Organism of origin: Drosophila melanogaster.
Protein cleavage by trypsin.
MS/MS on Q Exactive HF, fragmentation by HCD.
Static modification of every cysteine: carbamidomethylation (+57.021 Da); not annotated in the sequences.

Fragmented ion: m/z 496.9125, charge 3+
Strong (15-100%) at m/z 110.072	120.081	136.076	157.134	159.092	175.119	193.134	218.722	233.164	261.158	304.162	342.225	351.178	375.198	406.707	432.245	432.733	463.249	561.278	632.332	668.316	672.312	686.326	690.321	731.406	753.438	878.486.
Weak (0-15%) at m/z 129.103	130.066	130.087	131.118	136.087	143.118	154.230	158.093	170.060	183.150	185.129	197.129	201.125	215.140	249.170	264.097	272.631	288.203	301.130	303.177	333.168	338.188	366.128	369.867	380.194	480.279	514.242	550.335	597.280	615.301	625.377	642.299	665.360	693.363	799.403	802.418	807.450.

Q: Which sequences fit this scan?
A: NVHYTALEWAER
Probability: 99%
Alternative assignments: none close

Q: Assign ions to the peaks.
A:
110.072 → imm(H)
136.076 → imm(Y)
158.093 → y1-17
159.092 → imm(W)
175.119 → y1
272.631 → y4-17(2+)
304.162 → y2
333.168 → b3-18
351.178 → b3
375.198 → y3
514.242 → b4
561.278 → y4
597.280 → b5-18
668.316 → b6-18
672.312 → y5-18
686.326 → b6
690.321 → y5
799.403 → b7

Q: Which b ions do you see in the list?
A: b3, b4, b6 and b7.

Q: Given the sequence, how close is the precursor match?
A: 0.0 ppm, based on a calculated m/z of 496.9125.